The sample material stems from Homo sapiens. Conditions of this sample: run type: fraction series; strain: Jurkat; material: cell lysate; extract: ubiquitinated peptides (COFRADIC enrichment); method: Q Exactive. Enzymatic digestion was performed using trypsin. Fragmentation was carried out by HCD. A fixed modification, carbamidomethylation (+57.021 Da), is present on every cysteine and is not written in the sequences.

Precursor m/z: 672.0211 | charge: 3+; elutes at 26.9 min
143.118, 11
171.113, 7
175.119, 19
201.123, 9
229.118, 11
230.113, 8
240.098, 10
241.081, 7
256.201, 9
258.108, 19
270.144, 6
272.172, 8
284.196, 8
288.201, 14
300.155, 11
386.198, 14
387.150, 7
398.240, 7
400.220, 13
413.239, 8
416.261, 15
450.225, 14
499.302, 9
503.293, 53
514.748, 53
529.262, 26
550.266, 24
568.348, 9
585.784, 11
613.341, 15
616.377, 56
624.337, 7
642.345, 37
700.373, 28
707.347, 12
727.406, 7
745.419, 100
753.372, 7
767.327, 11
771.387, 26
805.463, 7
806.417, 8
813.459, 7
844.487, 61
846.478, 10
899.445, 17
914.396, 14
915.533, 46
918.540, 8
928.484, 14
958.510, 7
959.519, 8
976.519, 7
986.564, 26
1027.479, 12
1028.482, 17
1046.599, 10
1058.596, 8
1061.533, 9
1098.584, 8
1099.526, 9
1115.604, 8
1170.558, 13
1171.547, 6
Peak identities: 175.119 [y1 +R] | 288.201 [y2 +L] | 416.261 [y3 +Q] | 503.293 [y4 +S] | 616.377 [y5 +L] | 745.419 [y6 +E] | 844.487 [y7 +V] | 915.533 [y8 +A] | 986.564 [y9 +A] | 1115.604 [y10 +E] | 400.220 [b3 +[+42.0106]-TQK] | 529.262 [b4 +E] | 642.345 [b5 +I] | 771.387 [b6 +E] | 386.198 [b6^2] | 899.445 [b7 +Q] | 450.225 [b7^2] | 1028.482 [b8 +E] | 514.748 [b8^2] | 1099.526 [b9 +A] | 550.266 [b9^2] | 1170.558 [b10 +A] | 585.784 [b10^2] | 727.406 [y6-H2O] | 1098.584 [y10-NH3] | 624.337 [b5-H2O] | 753.372 [b6-H2O] | 143.118 [internal AV-CO] | 171.113 [internal AV] | 201.123 [internal LS] | 229.118 [internal VE] | 230.113 [internal EQ-CO] | 240.098 [internal EQ-H2O] | 258.108 [internal EQ] | 300.155 [internal AVE] | 387.150 [internal EQE] | 413.239 [internal AVEL]
Best match: [+42.0106]-TQKEIEQEAAVELSQLR
Est. probability: 0.99
Next best: none
PTMs: acetylation on the N-terminus
Chemical formula: C85H144N24O32
Monoisotopic mass: 2013.0378 Da
Explained intensity: 75%
Cleavages seen: 14 of 16